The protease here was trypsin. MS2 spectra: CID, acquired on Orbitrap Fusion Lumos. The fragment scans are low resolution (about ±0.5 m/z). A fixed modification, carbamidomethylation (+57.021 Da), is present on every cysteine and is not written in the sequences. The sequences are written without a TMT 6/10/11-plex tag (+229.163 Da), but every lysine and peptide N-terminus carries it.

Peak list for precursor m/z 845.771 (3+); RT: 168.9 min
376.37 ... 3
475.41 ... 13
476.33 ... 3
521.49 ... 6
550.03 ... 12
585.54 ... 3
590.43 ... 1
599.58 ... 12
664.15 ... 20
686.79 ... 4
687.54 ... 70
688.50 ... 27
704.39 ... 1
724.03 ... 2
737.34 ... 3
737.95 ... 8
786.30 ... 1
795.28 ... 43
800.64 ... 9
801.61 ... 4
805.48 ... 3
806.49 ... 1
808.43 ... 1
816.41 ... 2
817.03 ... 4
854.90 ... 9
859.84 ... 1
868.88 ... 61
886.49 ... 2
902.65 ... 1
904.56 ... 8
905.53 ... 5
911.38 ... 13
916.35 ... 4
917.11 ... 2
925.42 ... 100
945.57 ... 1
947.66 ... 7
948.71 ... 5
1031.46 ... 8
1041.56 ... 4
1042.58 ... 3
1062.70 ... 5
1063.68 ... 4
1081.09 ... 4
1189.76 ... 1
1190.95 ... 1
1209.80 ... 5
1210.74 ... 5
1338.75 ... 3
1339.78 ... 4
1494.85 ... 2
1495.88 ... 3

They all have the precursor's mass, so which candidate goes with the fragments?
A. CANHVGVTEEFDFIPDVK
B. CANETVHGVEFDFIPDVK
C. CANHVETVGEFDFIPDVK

Option B. In terms of matched b and y ions, the counts are 16 for A, 25 for B and 19 for C.

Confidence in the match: high
Fragment annotation: 376.37 y(1), 475.41 y(2), 590.43 y(3), 687.54 y(4), 800.64 y(5), 947.66 y(6), 1062.70 y(7), 1209.80 y(8), 1338.75 y(9), 1494.85 y(11), 704.39 b(4), 805.48 b(5), 904.56 b(6), 1041.56 b(7), 521.49 b(7)++, 550.03 b(8)++, 599.58 b(9)++, 664.15 b(10)++, 737.34 b(11)++, 795.28 b(12)++, 868.88 b(13)++, 925.42 b(14)++, 476.33 y(2) isotope, 688.50 y(4) isotope, 801.61 y(5) isotope, 806.49 b(5) isotope, 905.53 b(6) isotope, 1042.58 b(7) isotope, 1063.68 y(7) isotope